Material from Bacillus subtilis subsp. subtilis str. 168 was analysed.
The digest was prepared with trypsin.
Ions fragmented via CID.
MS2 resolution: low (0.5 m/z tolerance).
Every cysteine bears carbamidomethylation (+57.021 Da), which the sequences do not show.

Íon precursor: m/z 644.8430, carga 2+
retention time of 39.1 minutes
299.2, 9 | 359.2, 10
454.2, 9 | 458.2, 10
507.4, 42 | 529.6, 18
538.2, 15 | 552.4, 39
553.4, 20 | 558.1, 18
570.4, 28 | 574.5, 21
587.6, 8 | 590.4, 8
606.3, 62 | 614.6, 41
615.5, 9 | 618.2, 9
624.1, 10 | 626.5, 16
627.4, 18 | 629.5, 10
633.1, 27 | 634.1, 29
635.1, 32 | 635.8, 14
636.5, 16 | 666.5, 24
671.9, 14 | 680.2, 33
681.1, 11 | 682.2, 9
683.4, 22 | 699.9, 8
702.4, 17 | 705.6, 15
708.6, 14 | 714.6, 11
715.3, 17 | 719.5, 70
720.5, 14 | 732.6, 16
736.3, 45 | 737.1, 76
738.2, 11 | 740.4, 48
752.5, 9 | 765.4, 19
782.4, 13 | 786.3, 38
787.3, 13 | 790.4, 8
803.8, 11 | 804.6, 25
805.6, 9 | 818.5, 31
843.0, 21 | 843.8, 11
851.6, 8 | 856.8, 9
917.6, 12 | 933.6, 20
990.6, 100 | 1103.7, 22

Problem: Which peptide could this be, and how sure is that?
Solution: ANIGDVIVCTVK
ID confidence: 99%

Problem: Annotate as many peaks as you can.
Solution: b3 (299.2); b5-NH3 (454.2); y4 (507.4); y10 2+ or b6-H2O (552.4); b6 (570.4); y5 (606.3); precursor-H2O 2+ (635.8); b7 (683.4); y6-NH3 (702.4); y6 (719.5); y6 iso1 (720.5); y7 (818.5); y8 (933.6); y9 (990.6); y10 (1103.7)

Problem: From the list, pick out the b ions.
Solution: b3, b6 and b7.